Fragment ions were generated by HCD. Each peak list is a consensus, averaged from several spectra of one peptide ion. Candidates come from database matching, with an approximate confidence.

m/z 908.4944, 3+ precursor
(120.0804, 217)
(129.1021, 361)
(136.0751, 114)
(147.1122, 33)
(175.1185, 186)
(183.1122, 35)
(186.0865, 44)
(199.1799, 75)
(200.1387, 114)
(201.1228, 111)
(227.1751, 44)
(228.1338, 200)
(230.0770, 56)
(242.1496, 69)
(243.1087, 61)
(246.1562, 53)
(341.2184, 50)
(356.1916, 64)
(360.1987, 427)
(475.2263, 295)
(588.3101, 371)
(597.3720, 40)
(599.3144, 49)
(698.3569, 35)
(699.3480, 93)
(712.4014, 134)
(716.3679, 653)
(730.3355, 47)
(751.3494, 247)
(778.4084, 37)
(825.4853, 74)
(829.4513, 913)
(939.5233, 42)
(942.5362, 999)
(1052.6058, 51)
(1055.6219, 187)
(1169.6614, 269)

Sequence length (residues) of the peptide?
24 residues.

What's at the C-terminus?
Arginine, symbol R.

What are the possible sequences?
DLKNQILNLTTDNANILLQIDNAR
P(correct): 99%

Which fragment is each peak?
175.1185	y1
186.0865	internal NA
199.1799	internal IL-28
200.1387	internal LN-28
201.1228	a2
227.1751	internal IL
228.1338	internal LN
230.0770	internal DN
242.1496	internal QI
243.1087	internal NQ
246.1562	y2
341.2184	internal ILN
356.1916	internal NQI
360.1987	y3
475.2263	y4
588.3101	y5
599.3144	b5
698.3569	y6-18
699.3480	y6-17
712.4014	b6
716.3679	y6
825.4853	b7
829.4513	y7
939.5233	b8
942.5362	y8
1052.6058	b9
1055.6219	y9
1169.6614	y10

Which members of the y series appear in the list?
y1, y2, y3, y4, y5, y6, y7, y8, y9 and y10.

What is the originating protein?
Keratin, type I cytoskeletal 10 (KRT10, P13645), residues 205 to 228.

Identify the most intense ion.
The peak at m/z 942.5362 comes from y8, that is, the last 8 residues (LLQIDNAR), charge 1+.

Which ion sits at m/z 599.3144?
It is b5 at m/z 599.3144: the first 5 residues (DLKNQ), charge 1+.